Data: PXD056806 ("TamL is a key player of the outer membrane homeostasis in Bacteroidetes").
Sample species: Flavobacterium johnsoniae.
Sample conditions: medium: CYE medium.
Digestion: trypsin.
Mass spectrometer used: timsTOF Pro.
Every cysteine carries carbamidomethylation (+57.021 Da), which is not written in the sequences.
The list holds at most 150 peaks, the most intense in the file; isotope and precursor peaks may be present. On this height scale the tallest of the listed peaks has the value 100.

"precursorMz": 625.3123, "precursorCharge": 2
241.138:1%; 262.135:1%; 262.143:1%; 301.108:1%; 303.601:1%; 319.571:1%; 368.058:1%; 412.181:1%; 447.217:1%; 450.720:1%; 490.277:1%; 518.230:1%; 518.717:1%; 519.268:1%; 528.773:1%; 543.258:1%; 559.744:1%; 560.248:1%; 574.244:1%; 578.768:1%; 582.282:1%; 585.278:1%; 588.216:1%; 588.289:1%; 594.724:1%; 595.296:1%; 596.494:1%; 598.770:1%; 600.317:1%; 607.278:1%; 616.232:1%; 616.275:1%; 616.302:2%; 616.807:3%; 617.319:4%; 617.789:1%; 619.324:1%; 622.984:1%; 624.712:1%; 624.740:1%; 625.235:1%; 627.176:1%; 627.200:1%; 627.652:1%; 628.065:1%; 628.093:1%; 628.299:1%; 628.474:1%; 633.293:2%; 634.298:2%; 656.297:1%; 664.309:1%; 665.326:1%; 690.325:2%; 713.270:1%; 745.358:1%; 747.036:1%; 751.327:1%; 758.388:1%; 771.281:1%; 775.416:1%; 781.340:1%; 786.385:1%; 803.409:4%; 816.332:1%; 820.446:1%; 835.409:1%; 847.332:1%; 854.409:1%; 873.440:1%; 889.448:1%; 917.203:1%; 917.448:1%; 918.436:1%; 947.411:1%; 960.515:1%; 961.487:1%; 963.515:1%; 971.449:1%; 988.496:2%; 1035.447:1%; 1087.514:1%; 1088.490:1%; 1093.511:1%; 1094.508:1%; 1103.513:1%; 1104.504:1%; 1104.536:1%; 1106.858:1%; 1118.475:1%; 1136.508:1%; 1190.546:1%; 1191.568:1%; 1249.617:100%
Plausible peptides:
1. RPYTDGLNADK (confidence 0.99)
Molecular formula: C53H84N16O19; Theoretical neutral mass: 1248.6099 Da; Bond coverage: 7 of 10; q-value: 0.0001; Observed mass: 1248.610 Da
Assignments: {"262.143": "y_2", "447.217": "y_4", "450.720": "b_8-17^2", "543.258": "b_10-18^2", "616.275": "b_5-17", "616.302": "precursor-18^2", "616.807": "precursor-17^2", "617.319": "y_6", "633.293": "b_5", "690.325": "b_6", "775.416": "a_7", "786.385": "b_7-17", "803.409": "b_7", "917.448": "b_8", "971.449": "b_9-17", "988.496": "b_9", "1093.511": "y_10", "1103.513": "b_10", "1249.617": "precursor"}